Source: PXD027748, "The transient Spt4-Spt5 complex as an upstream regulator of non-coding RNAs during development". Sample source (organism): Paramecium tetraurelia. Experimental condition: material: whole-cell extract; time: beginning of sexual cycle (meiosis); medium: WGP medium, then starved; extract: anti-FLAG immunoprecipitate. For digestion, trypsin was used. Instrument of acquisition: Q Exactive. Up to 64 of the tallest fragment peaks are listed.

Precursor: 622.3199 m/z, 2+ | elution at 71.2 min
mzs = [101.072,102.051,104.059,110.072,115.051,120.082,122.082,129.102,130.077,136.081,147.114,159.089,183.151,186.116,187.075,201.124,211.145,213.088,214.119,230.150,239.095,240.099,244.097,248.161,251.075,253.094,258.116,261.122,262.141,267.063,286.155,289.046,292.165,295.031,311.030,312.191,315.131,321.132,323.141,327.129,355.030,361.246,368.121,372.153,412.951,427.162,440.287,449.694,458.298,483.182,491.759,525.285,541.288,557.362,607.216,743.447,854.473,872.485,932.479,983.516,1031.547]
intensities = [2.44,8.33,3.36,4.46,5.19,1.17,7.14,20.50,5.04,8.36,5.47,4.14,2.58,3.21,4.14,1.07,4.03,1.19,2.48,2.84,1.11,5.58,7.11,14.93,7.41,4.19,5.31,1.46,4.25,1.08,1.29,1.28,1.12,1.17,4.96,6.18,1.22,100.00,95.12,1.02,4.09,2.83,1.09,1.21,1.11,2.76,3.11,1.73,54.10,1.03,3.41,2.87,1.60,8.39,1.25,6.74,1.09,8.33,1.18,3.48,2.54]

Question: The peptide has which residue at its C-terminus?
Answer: K, that is, lysine.

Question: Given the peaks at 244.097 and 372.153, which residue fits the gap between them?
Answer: The match is glutamine (Q): gap 128.056, residue mass 128.059.

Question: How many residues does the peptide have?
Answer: 11 amino acid residues.

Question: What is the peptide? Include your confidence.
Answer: GGEQEWVPLTK, 99%

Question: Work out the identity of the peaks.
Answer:
147.114 → y(1)
248.161 → y(2)
361.246 → y(3)
458.298 → y(4)
557.362 → y(5)
743.447 → y(6)
872.485 → y(7)
115.051 → b(2)
244.097 → b(3)
372.153 → b(4)
129.102 → y(1)-H2O
230.150 → y(2)-H2O
440.287 → y(4)-H2O
854.473 → y(7)-H2O
983.516 → y(8)-NH3
483.182 → b(5)-H2O
312.191 → int PLT
315.131 → int GEQ
101.072 → Q immonium
159.089 → W immonium

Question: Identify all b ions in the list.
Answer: b2, b3 and b4.